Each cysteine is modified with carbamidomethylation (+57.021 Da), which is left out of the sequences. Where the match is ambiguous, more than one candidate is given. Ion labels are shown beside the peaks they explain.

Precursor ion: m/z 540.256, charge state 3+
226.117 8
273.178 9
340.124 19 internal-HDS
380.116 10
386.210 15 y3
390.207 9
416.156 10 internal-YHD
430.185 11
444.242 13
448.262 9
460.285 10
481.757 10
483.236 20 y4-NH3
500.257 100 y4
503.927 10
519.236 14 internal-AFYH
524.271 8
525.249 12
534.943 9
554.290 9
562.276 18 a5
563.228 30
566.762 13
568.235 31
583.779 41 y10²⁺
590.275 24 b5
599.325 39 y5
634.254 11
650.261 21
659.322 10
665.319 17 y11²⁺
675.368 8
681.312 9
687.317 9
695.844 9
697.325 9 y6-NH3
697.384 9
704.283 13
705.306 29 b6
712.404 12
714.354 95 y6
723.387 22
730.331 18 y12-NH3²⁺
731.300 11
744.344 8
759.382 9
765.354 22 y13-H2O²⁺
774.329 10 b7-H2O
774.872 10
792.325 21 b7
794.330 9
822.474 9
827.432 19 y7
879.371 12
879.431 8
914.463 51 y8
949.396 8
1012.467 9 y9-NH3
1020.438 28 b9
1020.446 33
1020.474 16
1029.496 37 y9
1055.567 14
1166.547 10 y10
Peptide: AAFYHDSLDVNNPR
Posterior probability: 99%
Mods: none
Chemical formula: C71H103N21O23
Backbone bonds with an ion: 9 of 13
Protein match: Citrate synthase (gltA, P0ABH7)
Location: 143-156
Observed mass: 1617.746 Da

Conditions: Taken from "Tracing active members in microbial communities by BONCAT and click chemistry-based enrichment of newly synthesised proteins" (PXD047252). The study covers Saccharomyces cerevisiae and Escherichia coli str. K-12 substr. W3110. Sample conditions: extract: newly synthesised protein eluate (amino acid-blocked streptavidin beads). The digest was prepared with trypsin. The spectra were recorded on Bruker Daltonics timsTOF series.